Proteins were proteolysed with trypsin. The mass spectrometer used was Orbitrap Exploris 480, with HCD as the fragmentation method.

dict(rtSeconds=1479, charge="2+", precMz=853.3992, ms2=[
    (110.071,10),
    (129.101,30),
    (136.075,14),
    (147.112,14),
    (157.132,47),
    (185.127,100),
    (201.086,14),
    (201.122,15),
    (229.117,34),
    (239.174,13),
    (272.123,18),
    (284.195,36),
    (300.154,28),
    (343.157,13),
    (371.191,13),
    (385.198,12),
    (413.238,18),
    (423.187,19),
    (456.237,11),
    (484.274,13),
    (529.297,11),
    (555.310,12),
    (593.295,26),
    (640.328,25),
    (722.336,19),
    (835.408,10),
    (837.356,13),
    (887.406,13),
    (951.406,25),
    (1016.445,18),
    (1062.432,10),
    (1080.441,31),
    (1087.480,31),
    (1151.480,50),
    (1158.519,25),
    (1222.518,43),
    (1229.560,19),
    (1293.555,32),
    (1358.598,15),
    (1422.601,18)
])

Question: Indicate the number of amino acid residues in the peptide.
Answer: Length: 16 residues.

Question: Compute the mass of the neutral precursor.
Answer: That works out to 1704.784 Da: (m/z − 1.00728) × 2.

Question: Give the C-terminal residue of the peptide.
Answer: K (lysine).

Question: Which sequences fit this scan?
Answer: ALVEAAAENDEGLM[Oxidation]EK
Match confidence: very strong
Other candidates: none in contention

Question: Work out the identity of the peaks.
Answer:
ion	m/z
y1-H2O	129.101
y1	147.112
a2	157.132
b2	185.127
internal EA	201.086
internal VE-CO	201.122
internal VE	229.117
internal EAA	272.123
b3	284.195
internal VEA	300.154
internal EAAA	343.157
internal VEAA	371.191
b4	413.238
y3	423.187
b5	484.274
y5-CH4SO	529.297
b6	555.310
y5	593.295
y6	722.336
y7	837.356
y8-CH4SO	887.406
y8	951.406
y9-CH4SO	1016.445
y9-H2O	1062.432
y9	1080.441
y10-CH4SO	1087.480
y10	1151.480
y11-CH4SO	1158.519
y11	1222.518
y12-CH4SO	1229.560
y12	1293.555
y13-CH4SO	1358.598
y13	1422.601